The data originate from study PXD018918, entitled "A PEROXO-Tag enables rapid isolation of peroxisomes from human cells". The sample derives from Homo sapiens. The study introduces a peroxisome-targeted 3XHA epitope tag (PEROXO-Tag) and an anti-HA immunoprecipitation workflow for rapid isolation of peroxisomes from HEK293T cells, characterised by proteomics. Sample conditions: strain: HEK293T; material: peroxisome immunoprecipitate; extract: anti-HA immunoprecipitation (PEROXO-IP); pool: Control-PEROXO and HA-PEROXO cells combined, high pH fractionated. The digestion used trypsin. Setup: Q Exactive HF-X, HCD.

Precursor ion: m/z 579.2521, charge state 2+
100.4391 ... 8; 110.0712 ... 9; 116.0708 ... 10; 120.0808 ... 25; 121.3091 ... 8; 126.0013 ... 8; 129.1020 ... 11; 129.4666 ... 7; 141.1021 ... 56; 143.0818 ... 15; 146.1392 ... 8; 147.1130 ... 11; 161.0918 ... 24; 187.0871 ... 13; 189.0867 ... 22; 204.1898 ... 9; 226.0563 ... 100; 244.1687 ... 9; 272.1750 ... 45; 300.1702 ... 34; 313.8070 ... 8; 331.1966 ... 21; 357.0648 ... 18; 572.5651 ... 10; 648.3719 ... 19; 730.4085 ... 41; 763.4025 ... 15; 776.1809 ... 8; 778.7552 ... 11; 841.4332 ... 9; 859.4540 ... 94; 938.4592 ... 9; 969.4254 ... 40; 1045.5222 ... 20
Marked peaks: 147.1130 -> y1 +K, 244.1687 -> y2 +P, 331.1966 -> y3 +S, 648.3719 -> y6 +FAV, 763.4025 -> y7 +D, 969.4254 -> y9 +GC(+45.99), 189.0867 -> b2 +ST, 129.1020 -> y1-18, 161.0918 -> a2, 120.0808 -> immonium F
Interpretation: STGC(+45.99)DFAVSPK (confidence 99%)
Mods: methylthio (MMTS) blocking on C4
Formula: C48H76N12O17S2
Calculated monoisotopic mass: 1156.4893 Da
Precursor mass error: +0.3 ppm
Matched intensity: 26%
Bond coverage: 6 of 10
From protein: Succinyl-CoA:3-ketoacid coenzyme A transferase 1, mitochondrial (OXCT1, P55809)
Species: Homo sapiens
Precursor neutral mass: 1156.490 Da